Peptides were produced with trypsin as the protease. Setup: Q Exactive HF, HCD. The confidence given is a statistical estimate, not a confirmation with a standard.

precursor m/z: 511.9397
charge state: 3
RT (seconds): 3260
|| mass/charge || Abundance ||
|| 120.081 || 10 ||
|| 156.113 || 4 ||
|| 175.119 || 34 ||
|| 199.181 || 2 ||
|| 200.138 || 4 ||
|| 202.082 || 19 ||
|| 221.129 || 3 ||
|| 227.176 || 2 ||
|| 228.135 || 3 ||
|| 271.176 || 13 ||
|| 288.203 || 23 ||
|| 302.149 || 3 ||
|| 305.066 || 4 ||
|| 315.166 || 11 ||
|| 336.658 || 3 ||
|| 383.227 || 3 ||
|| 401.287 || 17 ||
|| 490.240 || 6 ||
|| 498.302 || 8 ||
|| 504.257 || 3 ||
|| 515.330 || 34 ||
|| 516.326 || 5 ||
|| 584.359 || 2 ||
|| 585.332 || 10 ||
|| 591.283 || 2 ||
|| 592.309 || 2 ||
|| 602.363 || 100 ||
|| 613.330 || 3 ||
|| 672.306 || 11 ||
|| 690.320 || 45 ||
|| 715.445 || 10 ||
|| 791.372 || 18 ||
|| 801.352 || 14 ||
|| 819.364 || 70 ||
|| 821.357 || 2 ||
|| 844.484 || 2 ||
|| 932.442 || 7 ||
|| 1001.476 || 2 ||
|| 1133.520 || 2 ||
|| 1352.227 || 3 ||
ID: [+42.0106]-GTFRADEISNIIR [0.99]
Elemental formula: C66H108N20O22
Precursor error: +1.7 ppm
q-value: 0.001
Order taken from the database: G1-R4, A5-D6
Ion assignments: imm(F) 120.081, y1 175.119, internal II-28 199.181, internal NI-28 200.138, internal SN 202.082, internal II 227.176, internal NI 228.135, y2-17 271.176, y2 288.203, internal ISN 315.166, b6-18^2+ 336.658, y3 401.287, internal FRAD 490.240, y4-17 498.302, b4 504.257, y4 515.330, y5-17 585.332, y5 602.363, b6-18 672.306, b6 690.320, y6 715.445, a7 791.372, b7-18 801.352, b7 819.364, y7 844.484, b8 932.442, b9-18 1001.476, b10 1133.520